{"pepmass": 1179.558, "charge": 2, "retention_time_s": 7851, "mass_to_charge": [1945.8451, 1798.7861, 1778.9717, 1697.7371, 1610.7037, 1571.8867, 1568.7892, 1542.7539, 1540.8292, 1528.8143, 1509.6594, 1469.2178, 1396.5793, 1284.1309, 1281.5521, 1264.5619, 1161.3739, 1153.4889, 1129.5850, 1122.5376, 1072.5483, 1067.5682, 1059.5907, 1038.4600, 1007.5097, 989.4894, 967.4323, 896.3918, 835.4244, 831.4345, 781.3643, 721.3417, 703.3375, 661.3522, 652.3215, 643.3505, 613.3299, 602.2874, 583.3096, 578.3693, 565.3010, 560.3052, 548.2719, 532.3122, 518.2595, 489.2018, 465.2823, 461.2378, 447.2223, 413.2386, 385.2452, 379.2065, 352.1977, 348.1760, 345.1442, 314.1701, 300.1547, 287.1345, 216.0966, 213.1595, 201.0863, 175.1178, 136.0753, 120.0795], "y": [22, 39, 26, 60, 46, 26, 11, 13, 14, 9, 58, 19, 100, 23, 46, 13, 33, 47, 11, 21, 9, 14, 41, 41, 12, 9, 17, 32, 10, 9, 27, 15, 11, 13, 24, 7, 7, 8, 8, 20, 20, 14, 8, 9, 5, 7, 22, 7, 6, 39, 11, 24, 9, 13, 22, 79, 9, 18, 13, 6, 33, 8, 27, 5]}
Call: AEIVFTSTLDQDAADESWGFR (0.50); else AEVIFTSTLDQDAADESWGFR (0.40)
Peak annotations, assuming the first:
imm F 120.08
y1 175.12
b2 201.09
IV internal 213.16
b3 314.17
y3 379.21
a4 385.25
b4 413.24
a5 532.31
b5 560.31
b6-H2O 643.35
y5 652.32
b6 661.35
y6 781.36
b8-H2O 831.43
y7 896.39
y8 967.43
y9 1038.46
y10 1153.49
y11 1281.55
y12 1396.58
y13 1509.66
y14 1610.70
y15 1697.74
y16 1798.79
y17 1945.85

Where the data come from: Proteins were proteolysed with trypsin. Instrument | LTQ Orbitrap Elite.